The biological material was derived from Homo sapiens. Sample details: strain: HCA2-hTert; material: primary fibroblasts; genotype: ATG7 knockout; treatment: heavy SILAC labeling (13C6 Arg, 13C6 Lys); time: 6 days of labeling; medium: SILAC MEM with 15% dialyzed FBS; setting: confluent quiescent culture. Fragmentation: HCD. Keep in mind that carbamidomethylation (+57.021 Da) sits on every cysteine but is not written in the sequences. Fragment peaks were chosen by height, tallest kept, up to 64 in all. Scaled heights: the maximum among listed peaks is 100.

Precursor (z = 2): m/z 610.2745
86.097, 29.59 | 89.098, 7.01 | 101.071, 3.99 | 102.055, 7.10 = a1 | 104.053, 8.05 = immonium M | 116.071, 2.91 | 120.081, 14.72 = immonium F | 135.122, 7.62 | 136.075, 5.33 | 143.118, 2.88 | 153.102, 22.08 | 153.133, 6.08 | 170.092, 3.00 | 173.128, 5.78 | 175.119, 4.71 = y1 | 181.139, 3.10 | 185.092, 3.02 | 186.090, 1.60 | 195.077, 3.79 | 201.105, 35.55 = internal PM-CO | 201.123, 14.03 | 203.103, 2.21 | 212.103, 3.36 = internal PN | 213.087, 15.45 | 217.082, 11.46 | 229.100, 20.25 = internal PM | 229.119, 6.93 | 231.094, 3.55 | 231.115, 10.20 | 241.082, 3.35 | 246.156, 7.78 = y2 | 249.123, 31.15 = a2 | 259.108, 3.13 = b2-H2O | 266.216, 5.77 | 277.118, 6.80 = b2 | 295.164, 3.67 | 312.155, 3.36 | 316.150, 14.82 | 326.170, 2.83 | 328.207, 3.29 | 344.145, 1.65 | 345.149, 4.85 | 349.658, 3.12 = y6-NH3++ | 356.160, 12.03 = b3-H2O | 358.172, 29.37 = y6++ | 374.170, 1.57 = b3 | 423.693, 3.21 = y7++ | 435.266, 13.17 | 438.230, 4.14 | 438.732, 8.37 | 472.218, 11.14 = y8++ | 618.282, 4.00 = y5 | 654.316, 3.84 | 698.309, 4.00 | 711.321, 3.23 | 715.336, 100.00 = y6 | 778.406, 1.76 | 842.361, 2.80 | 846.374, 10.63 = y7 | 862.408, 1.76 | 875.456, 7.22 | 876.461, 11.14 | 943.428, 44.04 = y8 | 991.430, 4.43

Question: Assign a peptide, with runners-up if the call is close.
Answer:
* EFPMPNEEAR, probability 0.99